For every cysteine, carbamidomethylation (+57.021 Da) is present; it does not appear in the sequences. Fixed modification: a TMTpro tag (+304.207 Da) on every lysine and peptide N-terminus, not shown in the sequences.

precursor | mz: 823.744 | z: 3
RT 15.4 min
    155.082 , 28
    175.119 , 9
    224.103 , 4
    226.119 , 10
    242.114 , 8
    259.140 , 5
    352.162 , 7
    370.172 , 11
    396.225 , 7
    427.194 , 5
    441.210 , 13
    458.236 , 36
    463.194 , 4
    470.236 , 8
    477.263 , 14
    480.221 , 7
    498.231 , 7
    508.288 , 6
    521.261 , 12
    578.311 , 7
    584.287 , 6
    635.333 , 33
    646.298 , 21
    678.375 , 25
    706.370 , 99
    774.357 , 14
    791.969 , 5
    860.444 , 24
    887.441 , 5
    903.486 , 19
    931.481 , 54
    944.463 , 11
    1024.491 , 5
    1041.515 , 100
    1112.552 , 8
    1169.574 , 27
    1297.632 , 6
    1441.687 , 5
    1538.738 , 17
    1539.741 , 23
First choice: GDTGAPGAPGSQGAPGLQGMPGER
Est. probability: 0.99
Modifications: only the fixed ones
Elemental formula: C96[13C]7H166N30[15N]2O36S
Calculated mass: 2468.2039 Da
Bonds covered: 17 of 23
Taxon: Mus musculus
Order not fixed by the main ion series: G1-D2, P6-G7, G10-S11, G19-M20, P21-E23
Peak identities:
int PG: 155.082
y1: 175.119
int PGS-H2O: 224.103
int GAP: 226.119
int PGS: 242.114
int PGSQ: 370.172
int PGLQ: 396.225
int PGSQG: 427.194
y4-NH3: 441.210
y4: 458.236
b2: 477.263
int PGSQGA: 498.231
y10^2: 521.261
b3: 578.311
int PGLQGM: 584.287
b4: 635.333
y6: 646.298
a5: 678.375
b5: 706.370
y7: 774.357
b7: 860.444
y8: 887.441
a8: 903.486
b8: 931.481
y9: 944.463
y10-NH3: 1024.491
y10: 1041.515
y11: 1112.552
y12: 1169.574
y13: 1297.632
y15: 1441.687
y16: 1538.738
y16 iso1: 1539.741

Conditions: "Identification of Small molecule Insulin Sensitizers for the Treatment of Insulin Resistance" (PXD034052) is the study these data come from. The sample was sourced from Mus musculus. Conditions of this sample: multiplex: pooled TMTpro-16plex channels of mixed experimental conditions. The digesting enzyme was trypsin. The peptide ions were fragmented by HCD; the mass spectrometer was Orbitrap Eclipse.